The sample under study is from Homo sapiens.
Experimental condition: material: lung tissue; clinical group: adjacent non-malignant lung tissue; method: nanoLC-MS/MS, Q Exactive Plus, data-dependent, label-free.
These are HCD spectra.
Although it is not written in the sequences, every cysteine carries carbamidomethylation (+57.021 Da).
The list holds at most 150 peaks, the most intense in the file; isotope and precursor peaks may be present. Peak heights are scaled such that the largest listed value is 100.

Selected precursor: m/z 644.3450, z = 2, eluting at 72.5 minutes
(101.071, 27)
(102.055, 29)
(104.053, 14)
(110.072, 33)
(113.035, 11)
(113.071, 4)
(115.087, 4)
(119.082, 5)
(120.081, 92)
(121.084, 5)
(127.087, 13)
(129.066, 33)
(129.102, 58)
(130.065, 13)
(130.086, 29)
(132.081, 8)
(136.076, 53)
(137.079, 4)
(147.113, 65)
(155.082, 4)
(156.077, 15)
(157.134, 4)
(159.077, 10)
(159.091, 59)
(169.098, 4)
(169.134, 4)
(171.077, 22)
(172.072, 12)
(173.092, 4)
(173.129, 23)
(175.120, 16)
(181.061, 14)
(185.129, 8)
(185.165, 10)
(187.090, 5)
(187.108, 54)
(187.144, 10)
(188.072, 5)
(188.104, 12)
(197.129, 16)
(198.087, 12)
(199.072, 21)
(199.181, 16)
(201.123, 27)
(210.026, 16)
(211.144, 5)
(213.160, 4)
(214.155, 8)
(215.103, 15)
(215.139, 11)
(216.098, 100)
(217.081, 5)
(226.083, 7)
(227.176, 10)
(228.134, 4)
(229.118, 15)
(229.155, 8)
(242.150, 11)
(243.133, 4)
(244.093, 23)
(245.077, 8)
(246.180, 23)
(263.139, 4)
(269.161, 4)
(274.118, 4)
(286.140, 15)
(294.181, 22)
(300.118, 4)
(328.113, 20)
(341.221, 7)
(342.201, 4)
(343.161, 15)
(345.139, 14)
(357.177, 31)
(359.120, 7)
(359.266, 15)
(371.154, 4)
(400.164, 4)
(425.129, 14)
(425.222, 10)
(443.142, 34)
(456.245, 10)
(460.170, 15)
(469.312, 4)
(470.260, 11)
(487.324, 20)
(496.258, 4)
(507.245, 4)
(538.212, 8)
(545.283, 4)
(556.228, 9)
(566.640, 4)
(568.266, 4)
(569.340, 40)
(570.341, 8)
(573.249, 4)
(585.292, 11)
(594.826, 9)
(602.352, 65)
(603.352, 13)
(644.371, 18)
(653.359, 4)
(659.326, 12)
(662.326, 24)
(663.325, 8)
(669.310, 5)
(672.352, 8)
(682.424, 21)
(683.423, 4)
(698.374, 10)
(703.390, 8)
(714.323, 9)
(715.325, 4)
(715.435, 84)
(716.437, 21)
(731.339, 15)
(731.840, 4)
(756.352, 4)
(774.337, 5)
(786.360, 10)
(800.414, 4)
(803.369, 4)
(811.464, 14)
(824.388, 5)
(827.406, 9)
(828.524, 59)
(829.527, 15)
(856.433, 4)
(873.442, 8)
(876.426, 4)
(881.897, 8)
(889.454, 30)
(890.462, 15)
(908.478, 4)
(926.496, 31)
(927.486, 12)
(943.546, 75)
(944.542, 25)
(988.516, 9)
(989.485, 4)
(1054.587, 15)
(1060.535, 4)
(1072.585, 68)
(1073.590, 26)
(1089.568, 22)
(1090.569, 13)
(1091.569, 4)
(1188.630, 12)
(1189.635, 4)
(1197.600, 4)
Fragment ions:
  147.113 y1 +K
  246.180 y2 +V
  359.266 y3 +L
  487.324 y4 +Q
  602.352 y5 +D
  715.435 y6 +L
  828.524 y7 +L
  943.546 y8 +D
  1072.585 y9 +E
  216.098 b2 +TN
  345.139 b3 +E
  460.170 b4 +D
  573.249 b5 +L
  129.102 y1-H2O
  130.086 y1-NH3
  229.155 y2-NH3
  469.312 y4-H2O
  1054.587 y9-H2O
  198.087 b2-H2O
  199.072 b2-NH3
  328.113 b3-NH3
  443.142 b4-NH3
  556.228 b5-NH3
  669.310 b6-NH3
  188.104 a2
  341.221 int(QLV)
  342.201 int(DLL)
  357.177 int(LDQ)
  359.120 int(NED)
  456.245 int(DQLV)
  470.260 int(LLDQ)
  101.071 imm Q
  102.055 imm E
  603.352 y5 iso1
  716.437 y6 iso1
  829.527 y7 iso1
  944.542 y8 iso1
  1073.590 y9 iso1
ID: TNEDLLDQLVK
Probability correct: 99%
Competing matches: none
Modified residues: none | Theoretical neutral mass: 1286.6718 Da | Error: +2.8 ppm | Explained intensity: 44% | Backbone bonds with an ion: 9 of 10 | Protein: Lamina-associated polypeptide 2, isoform alpha (TMPO, P42166) | Protein's organism: Homo sapiens | Observed mass: 1286.675 Da | Order not shown by the fragments: T1-N2